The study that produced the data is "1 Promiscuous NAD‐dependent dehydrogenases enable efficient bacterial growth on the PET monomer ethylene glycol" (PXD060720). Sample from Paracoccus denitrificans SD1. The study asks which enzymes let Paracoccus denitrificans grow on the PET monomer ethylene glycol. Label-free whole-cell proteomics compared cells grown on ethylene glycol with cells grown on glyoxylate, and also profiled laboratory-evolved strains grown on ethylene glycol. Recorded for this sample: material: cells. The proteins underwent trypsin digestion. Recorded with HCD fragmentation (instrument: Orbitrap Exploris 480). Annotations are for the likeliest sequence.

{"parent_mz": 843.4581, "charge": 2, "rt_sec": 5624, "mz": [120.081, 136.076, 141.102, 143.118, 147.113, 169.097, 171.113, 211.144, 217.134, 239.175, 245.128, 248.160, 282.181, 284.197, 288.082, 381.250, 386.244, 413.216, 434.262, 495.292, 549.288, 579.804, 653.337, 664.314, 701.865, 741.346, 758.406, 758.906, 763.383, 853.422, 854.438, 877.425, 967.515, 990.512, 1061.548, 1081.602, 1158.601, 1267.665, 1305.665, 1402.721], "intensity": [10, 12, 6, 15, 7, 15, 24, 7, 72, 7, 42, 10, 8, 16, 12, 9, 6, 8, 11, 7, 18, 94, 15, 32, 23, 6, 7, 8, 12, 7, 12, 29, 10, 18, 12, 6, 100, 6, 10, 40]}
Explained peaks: y1 +K at 147.113 | y2 +T at 248.160 | y4 +SV at 434.262 | y5 +D at 549.288 | y6 +N[Deamidated] at 664.314 | y7 +V at 763.383 | y8 +N at 877.425 | y9 +I at 990.512 | y10 +A at 1061.548 | y11 +P at 1158.601 | y11++ at 579.804 | y12 +F at 1305.665 | y12++ at 653.337 | y13 +P at 1402.721 | y13++ at 701.865 | y14++ +L at 758.406 | b2 +GL at 171.113 | b3 +L at 284.197 | b4 +P at 381.250 | a2 at 143.118 | int(PA-CO) at 141.102 | int(PA) at 169.097 | int(LP) at 211.144 | int(PF-CO) at 217.134 | int(PF) at 245.128 | int(PAI) at 282.181 | int(PFPA) at 413.216 | int(PAINV) at 495.292 | imm F at 120.081 | y14++ M+1 at 758.906
Possible sequences:
* GLLPFPAINVN[Deamidated]DSVTK 99%
Mods: deamidation on N11; Formula: C77H124N18O24; Calculated monoisotopic mass: 1684.9036 Da; Error: -1.2 ppm; Matched intensity: 89%; Bonds covered: 13 of 15; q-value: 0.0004; Protein's organism: Paracoccus denitrificans; Measured neutral mass: 1684.902 Da